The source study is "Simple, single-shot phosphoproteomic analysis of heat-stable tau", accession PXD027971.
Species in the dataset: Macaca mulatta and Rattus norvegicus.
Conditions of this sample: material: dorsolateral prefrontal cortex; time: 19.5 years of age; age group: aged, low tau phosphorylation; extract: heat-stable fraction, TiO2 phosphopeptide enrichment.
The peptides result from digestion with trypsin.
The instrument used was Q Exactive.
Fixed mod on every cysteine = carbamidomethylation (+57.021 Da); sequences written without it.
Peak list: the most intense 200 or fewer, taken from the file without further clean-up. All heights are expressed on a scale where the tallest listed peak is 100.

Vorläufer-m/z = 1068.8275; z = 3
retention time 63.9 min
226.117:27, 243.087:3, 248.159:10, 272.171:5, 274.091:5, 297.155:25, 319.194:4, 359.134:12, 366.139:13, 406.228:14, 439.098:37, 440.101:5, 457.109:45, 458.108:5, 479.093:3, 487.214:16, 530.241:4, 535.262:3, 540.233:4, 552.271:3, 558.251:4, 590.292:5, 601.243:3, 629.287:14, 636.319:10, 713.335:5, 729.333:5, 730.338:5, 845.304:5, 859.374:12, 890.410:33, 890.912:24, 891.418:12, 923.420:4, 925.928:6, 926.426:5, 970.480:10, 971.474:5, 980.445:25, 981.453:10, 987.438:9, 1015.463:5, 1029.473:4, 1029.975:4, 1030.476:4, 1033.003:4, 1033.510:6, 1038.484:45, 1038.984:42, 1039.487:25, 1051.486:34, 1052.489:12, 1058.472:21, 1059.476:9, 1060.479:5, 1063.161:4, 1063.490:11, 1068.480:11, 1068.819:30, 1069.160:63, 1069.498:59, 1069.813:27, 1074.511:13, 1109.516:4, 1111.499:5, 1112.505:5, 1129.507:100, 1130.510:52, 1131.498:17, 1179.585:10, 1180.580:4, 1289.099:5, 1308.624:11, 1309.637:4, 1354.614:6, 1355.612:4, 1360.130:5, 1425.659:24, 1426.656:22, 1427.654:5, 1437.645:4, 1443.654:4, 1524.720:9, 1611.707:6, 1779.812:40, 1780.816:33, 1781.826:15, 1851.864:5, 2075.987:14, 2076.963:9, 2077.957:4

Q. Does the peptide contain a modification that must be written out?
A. No, none to report.

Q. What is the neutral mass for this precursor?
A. A neutral mass of 3203.461 Da follows from (m/z − 1.00728) × 3.

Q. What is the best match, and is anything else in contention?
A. {"KGEGDAATEQAAPQAPASSEEKAGSAETESATK": "secure, 99%"}

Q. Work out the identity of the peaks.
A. 226.117 -> internal PQ | 248.159 -> y2 | 297.155 -> b3-H2O | 319.194 -> y3 | 406.228 -> y4 | 487.214 -> b5 | 535.262 -> y5 | 540.233 -> b6-H2O | 552.271 -> internal PQAPAS | 558.251 -> b6 | 590.292 -> y12^2 | 601.243 -> internal PASSEE | 629.287 -> b7 | 636.319 -> y6 | 713.335 -> b15^2 | 859.374 -> b9 | 890.410 -> y18^2 | 890.912 -> y18^2 13C | 891.418 -> y18^2 13C2 | 923.420 -> y9 | 925.928 -> y19^2 | 926.426 -> y19^2 13C | 980.445 -> y10 | 981.453 -> y10 13C | 987.438 -> b10 | 1029.473 -> y21-H2O^2 | 1029.975 -> y21-H2O^2 13C | 1030.476 -> a11 | 1038.484 -> y21^2 | 1038.984 -> y21^2 13C | 1039.487 -> y21^2 13C2 | 1051.486 -> y11 | 1052.489 -> y11 13C | 1058.472 -> b11 | 1059.476 -> b11 13C | 1060.479 -> b11 13C2 | 1063.161 -> p-NH3^3 | 1063.490 -> p-NH3^3 13C | 1068.819 -> p^3 | 1069.160 -> p^3 13C | 1069.498 -> p^3 13C2 | 1109.516 -> y23^2 | 1111.499 -> b12-H2O | 1112.505 -> b12-H2O 13C | 1129.507 -> b12 | 1130.510 -> b12 13C | 1179.585 -> y12 | 1180.580 -> y12 13C | 1308.624 -> y13 | 1309.637 -> y13 13C | 1354.614 -> b14 | 1355.612 -> b14 13C | 1425.659 -> b15 | 1426.656 -> b15 13C | 1427.654 -> b15 13C2 | 1437.645 -> y14 | 1443.654 -> b30^2 | 1524.720 -> y15 | 1611.707 -> y16 | 1779.812 -> y18 | 1780.816 -> y18 13C | 1781.826 -> y18 13C2 | 2075.987 -> y21